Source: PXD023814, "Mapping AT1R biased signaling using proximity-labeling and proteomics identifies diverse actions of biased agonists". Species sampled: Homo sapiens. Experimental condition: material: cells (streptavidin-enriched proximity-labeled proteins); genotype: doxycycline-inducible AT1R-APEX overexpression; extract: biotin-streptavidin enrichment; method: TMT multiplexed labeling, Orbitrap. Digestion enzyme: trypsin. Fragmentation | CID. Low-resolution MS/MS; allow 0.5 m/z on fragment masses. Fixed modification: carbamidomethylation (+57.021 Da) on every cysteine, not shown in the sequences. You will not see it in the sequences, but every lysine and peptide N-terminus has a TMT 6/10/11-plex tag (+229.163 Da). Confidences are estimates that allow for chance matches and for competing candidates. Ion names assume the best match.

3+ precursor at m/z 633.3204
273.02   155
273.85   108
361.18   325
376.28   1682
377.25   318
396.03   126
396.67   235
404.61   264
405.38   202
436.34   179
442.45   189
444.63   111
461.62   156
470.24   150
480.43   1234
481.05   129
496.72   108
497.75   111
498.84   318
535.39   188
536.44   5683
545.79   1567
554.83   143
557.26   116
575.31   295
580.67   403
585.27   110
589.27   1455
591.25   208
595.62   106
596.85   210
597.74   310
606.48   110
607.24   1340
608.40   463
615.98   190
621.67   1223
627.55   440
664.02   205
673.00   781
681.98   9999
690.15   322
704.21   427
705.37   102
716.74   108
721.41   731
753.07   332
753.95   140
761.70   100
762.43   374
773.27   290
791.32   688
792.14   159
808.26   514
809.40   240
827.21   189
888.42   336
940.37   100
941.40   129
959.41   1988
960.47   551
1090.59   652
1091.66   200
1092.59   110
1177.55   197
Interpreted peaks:
361.18  y4^2
376.28  y1
377.25  y1 M+1
480.43  b7^2
536.44  y2
545.79  b8^2
589.27  b9^2 or y3-18
607.24  y3
608.40  y3 M+1
627.55  precursor-18^3
673.00  b11-18^2
681.98  b11^2
721.41  y4
773.27  b5
791.32  y5-17
792.14  y5-17 M+1
808.26  y5
809.40  y5 M+1
888.42  b6
959.41  b7
960.47  b7 M+1
1090.59  b8
1091.66  b8 M+1
Hits:
1. LVDDTDAMSNACK (confidence 0.99)
Mods: only the fixed ones; Elemental formula: C72[13C]8H134N18[15N]2O28S2; Monoisotopic mass: 1896.9327 Da; Precursor mass error: +3.5 ppm; Matched intensity: 78%; Bond coverage: 8 of 12; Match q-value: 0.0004; Source protein: Leptin receptor overlapping transcript-like 1 (LEPROTL1, O95214); Location: 55-67; Observed mass: 1896.939 Da; Residues the ladder does not order: L1-T5